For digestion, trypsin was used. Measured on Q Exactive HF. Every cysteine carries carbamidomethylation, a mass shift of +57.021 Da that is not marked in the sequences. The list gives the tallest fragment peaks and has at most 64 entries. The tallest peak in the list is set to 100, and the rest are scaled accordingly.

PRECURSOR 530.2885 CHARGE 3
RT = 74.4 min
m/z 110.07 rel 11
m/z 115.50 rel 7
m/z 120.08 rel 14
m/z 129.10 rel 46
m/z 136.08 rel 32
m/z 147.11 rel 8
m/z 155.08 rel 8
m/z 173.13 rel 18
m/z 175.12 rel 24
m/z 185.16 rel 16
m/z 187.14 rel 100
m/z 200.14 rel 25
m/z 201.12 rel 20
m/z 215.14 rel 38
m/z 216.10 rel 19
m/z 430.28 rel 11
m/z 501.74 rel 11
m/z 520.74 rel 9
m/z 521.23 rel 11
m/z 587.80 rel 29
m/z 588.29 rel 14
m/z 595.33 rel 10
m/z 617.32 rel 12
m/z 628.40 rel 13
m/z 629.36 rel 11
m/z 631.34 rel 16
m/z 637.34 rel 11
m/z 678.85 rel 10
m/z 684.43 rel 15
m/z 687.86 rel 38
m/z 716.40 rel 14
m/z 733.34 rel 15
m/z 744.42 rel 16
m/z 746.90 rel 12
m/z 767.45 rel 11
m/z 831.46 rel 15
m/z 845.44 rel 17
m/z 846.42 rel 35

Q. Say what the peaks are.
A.
  175.12 y1 +R
  617.32 y5
  716.40 y6 +V
  845.44 y7 +E
  587.80 y10++ +NSK
  637.34 y11++ +V
  687.86 y12++ +T
  215.14 b2 +TI
  744.42 b7
  678.85 y12-H2O++
  187.14 a2
  173.13 int. TV-CO
  201.12 int. TV

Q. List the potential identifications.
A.
* TITVNSKEVEEALR (0.99)

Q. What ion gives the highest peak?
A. Ion: a2. m/z: 187.14. Corresponds to the first 2 residues (TI), charge 1+, minus CO.

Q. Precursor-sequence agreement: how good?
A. The calculated value is m/z 530.2895, and the resulting error is -2.0 ppm.